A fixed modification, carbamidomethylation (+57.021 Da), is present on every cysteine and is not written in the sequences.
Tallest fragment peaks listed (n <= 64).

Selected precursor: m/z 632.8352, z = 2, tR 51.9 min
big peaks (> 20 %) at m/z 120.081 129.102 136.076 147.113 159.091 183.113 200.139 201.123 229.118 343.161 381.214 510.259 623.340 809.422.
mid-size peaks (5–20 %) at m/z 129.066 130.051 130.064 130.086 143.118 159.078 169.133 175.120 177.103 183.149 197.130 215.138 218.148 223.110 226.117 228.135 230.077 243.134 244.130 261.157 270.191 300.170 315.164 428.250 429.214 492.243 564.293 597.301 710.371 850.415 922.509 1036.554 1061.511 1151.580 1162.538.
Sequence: LDNLWLEYAK
P(correct): 99%
Alternative assignments: none
Mods: none; Elemental formula: C60H89N13O17; Calculated mass: 1263.6499 Da; Precursor error: +4.7 ppm; Share of listed intensity explained: 72%; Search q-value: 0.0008; Cleavage: one end was not made by the enzyme; Order not fixed by the main ion series: none
Matched peaks:
y1-H2O: 129.102
y1-NH3: 130.086
Imm-Y: 136.076
y1: 147.113
Imm-W: 159.091
y2-H2O: 200.139
a2: 201.123
internal LE-CO: 215.138
y2: 218.148
internal NL: 228.135
b2: 229.118
internal DN: 230.077
internal LE: 243.134
internal LW: 300.170
a3: 315.164
b3: 343.161
y3: 381.214
internal WLE: 429.214
y4-H2O: 492.243
y4: 510.259
y5: 623.340
y6: 809.422
y7: 922.509
y8: 1036.554
y9: 1151.580

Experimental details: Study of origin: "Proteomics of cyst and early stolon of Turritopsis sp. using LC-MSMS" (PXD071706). The sample: organism: Turritopsis sp; material: cyst; treatment: mechanical injury. The digesting enzyme was trypsin. Spectra from LTQ Orbitrap, fragmentation method HCD.